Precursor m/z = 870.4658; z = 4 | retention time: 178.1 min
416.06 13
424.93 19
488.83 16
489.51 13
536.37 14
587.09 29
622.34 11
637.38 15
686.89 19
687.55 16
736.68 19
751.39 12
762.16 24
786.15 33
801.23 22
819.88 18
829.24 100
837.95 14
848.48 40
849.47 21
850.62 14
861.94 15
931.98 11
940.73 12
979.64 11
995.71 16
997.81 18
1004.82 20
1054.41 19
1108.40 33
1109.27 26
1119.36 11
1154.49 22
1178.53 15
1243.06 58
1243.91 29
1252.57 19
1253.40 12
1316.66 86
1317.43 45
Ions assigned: 536.37 y2+ +C[Carbamidomethyl]K[TMT6plex] | 637.38 y3+ +T | 751.39 y4+ +N | 848.48 y5+ +P | 424.93 y5++ | 995.71 y6+ +F | 762.16 y10++ | 819.88 y11++ +D | 1004.82 y14++ +EQL | 1054.41 y15++ +V | 1154.49 y17++ +AE | 1252.57 y19++ +PV | 488.83 b4++ | 587.09 b6++ +PV | 736.68 b9++ +AEV | 801.23 b10++ +E | 1178.53 b16++ | 786.15 b16+++ | 1243.06 b17++ +E | 829.24 b17+++ | 1316.66 b18++ +F | 849.47 y5+ 13C
Putative IDs:
#1 [TMT6plex]-EK[TMT6plex]PYPVAEVEQLDRLEEFPNTC[Carbamidomethyl]K[TMT6plex] [0.99]
Monoisotopic mass: 3477.8422 Da
Precursor error: -2.3 ppm
Matched intensity: 66%
Backbone bonds with an ion: 13 of 22
Stretches of unproven order: E1-Y4, P5-V6, A7-E8, Q11-L12, R14-E16, C22-K23

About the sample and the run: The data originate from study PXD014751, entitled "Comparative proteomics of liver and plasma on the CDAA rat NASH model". In terms of species, the sample is from Rattus norvegicus. The sample: strain: Han Wistar (RjHan:WI); time: 12 weeks on diet; diet: CDAA and CSAA animals mixed in one TMT plex. The proteins had been digested by trypsin. Which instrument and fragmentation? Orbitrap Fusion Lumos and CID. Fragment masses are of low resolution, good to about 0.5 m/z.